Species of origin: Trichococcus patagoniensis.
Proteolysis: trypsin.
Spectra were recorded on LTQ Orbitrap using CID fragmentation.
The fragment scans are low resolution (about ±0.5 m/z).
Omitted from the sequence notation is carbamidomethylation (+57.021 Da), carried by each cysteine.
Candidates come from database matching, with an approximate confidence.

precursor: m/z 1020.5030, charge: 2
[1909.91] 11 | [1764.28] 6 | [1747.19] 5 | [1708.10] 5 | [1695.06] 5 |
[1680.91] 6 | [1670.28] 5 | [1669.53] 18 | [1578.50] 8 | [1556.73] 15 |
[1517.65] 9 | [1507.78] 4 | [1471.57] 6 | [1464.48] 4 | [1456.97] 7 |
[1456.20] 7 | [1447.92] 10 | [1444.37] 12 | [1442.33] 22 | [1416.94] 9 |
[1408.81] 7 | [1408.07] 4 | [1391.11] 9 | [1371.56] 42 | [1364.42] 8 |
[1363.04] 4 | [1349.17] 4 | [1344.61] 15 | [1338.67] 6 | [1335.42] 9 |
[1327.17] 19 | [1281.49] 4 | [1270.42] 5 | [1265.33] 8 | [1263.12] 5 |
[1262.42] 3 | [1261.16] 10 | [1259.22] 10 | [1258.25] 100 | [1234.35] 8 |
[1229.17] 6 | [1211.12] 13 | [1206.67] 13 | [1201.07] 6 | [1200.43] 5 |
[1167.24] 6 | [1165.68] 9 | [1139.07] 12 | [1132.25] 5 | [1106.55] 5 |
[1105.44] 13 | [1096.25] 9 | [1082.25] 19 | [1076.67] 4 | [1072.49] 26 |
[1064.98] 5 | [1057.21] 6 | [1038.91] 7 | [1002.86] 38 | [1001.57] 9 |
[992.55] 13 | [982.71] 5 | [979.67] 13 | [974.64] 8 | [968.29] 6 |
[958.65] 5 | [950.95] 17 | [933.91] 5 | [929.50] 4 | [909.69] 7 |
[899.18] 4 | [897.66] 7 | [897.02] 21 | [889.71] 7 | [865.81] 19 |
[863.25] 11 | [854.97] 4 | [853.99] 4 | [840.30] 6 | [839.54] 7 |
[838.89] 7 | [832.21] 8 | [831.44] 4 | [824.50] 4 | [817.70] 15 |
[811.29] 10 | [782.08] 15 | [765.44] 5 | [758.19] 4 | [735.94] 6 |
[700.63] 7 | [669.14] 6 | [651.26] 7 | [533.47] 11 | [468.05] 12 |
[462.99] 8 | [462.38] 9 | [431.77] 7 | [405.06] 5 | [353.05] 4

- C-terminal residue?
  R (arginine).

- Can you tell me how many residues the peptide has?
  Length: 17 residues.

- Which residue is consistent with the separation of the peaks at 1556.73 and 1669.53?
  The gap comes to 112.80. The residue that fits is leucine or isoleucine (L/I), residue mass 113.08.

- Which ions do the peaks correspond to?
  405.06 y3
462.38 y4
811.29 y7
1072.49 y9
1258.25 y10
1371.56 y11
1442.33 y12
1556.73 y13
1669.53 y14
669.14 b6
782.08 b7
968.29 b8
1082.25 b9
1344.61 b11
1578.50 b13
353.05 b3-H2O
651.26 b6-H2O
765.44 b7-NH3
1259.22 y10 M+1

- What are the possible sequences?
  #1 EQLLNAIWNFDYAGETR - 99%

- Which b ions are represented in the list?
  b6, b7, b8, b9, b11 and b13.

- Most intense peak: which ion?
  At m/z 1258.25 the ion is y10, which denotes the last 10 residues (WNFDYAGETR), charge 1+.

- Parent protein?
  Two-component system alkaline phosphatase synthesis response regulator PhoP (C8U37_106155, A0A2T5IMG0), residues 189 to 205.

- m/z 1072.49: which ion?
  The peak at m/z 1072.49 is assigned to y9, which represents the last 9 residues (NFDYAGETR), charge 1+.